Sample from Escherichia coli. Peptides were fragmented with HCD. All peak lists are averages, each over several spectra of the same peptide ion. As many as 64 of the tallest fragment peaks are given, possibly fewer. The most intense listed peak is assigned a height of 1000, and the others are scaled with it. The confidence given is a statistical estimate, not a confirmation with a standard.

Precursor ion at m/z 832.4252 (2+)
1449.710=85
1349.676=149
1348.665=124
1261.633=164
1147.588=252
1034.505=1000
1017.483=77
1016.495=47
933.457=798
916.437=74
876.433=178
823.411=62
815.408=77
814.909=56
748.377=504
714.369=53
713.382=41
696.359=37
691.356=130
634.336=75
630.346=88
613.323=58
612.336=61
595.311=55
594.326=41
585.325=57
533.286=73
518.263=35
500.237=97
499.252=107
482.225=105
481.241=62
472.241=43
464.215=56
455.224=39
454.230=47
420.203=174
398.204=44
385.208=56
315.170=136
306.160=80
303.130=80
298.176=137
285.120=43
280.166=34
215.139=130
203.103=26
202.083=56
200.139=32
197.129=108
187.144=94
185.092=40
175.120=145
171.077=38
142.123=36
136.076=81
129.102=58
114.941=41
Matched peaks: [(175.120, "y(1)"), (306.160, "y(2)"), (420.203, "y(3)"), (533.286, "y(4)"), (634.336, "y(5)"), (691.356, "y(6)"), (748.377, "y(7)"), (876.433, "y(8)"), (933.457, "y(9)"), (1034.505, "y(10)"), (1147.588, "y(11)"), (1261.633, "y(12)"), (1348.665, "y(13)"), (1449.710, "y(14)"), (215.139, "b(2)"), (630.346, "b(6)"), (916.437, "y(9)-NH3"), (1016.495, "y(10)-H2O"), (1017.483, "y(10)-NH3"), (197.129, "b(2)-H2O"), (298.176, "b(3)-H2O"), (385.208, "b(4)-H2O"), (499.252, "b(5)-H2O"), (500.237, "b(5)-NH3"), (612.336, "b(6)-H2O"), (613.323, "b(6)-NH3"), (713.382, "b(7)-H2O"), (714.369, "b(7)-NH3"), (187.144, "a(2)"), (185.092, "int(TT-H2O)"), (202.083, "int(SN)"), (203.103, "int(TT)"), (285.120, "int(TSN-H2O)"), (303.130, "int(TSN)"), (315.170, "int(SNL)"), (1349.676, "y(13) isotope")]
Leading candidate: LTTSNLTGQGGTINMR (firm)
Modified residues: none | Intensity explained: 83% | Cleavages seen: 14 of 15 | Order taken from the database: L1-T2